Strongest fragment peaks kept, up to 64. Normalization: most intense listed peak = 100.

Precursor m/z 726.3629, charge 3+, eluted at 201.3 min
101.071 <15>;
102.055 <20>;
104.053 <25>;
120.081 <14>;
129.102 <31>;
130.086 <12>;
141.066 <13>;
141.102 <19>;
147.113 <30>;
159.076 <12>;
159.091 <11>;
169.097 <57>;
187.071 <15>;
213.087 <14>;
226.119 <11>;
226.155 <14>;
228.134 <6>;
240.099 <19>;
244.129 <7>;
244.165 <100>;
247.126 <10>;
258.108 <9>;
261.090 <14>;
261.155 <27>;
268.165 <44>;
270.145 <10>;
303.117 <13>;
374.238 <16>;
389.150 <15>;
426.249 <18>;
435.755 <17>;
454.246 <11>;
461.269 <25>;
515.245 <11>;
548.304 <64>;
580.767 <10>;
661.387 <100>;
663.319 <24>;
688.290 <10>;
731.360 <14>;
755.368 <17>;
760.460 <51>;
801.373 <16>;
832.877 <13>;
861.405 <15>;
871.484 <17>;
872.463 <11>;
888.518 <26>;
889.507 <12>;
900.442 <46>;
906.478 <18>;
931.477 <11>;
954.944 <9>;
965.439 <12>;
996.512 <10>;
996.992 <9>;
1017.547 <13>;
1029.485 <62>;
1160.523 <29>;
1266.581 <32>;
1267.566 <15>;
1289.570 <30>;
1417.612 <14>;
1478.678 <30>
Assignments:
  661.387 y6
  548.304 y5
  1029.485 b9
  760.460 y7
  900.442 b8
  129.102 y1-H2O
  147.113 y1
  1289.570 b11
  1160.523 b10
  261.155 y2
  888.518 y8
  104.053 imm. M
  461.269 y4
  102.055 imm. E
  240.099 internal EQ-H2O
  435.755 y8-H2O++
  871.484 y8-NH3
  801.373 b7
  374.238 y3
  187.071 b2
  101.071 imm. Q
  389.150 internal MEQ
  261.090 internal EM
  1417.612 b12
  1017.547 y9
  130.086 y1-NH3
  159.076 a2
  515.245 b9++
  580.767 b10++
  688.290 b6
  258.108 internal EQ
  244.129 y2-NH3
  228.134 internal QV
Candidates, best first:
1. ADDTERLVEMEQVLSSLNK	0.99
Mods: none
Formula: C90H153N25O35S
Theoretical neutral mass: 2176.0682 Da
Backbone bonds with an ion: 14 of 18
Protein: ABC-type organic anion transporter ABCA8 (ABCA8, O94911)
Protein's organism: Homo sapiens
Precursor neutral mass: 2176.067 Da

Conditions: Sample origin: Homo sapiens. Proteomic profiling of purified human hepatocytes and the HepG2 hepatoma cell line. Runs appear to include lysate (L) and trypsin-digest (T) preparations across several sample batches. Enzyme: trypsin. Acquired with HCD fragmentation.